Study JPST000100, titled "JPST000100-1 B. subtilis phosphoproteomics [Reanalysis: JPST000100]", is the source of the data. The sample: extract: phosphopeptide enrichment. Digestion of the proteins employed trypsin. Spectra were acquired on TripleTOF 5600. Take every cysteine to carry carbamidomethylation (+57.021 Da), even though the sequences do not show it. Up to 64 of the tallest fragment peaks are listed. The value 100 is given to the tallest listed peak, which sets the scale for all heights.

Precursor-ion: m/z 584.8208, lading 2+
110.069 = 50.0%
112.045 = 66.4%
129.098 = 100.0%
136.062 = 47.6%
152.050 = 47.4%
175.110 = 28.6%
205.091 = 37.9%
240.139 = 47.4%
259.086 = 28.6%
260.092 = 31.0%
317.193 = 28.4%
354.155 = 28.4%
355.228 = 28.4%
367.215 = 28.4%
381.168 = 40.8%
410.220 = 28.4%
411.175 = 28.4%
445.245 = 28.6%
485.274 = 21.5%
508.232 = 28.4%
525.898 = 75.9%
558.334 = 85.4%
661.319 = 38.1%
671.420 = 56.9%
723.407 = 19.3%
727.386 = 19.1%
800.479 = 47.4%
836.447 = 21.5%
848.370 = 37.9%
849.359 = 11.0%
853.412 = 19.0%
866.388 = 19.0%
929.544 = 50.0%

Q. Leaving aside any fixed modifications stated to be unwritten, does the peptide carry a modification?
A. Yes, namely cyclisation to pyroglutamate on the N-terminus.

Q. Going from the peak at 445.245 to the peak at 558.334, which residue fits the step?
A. Measured gap 113.089 versus residue mass 113.084: a match to leucine or isoleucine (L/I).

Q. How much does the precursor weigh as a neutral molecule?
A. 1167.627 Da, calculated as (m/z − 1.00728) × 2.

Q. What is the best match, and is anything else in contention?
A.
#1 (pyro)-QKEEIIQAAR (confidence 99%)

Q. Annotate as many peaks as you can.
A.
ion	m/z
y(3)	317.19
y(4)	445.25
y(5)	558.33
y(6)	671.42

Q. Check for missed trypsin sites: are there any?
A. It contains 1, located after K2.

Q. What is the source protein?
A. ATP synthase subunit b (atpF, P37814), residues 96 to 105.

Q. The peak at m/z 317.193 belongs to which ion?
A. The signal at m/z 317.193 is annotated y(3): the last 3 residues (AAR), charge 1+.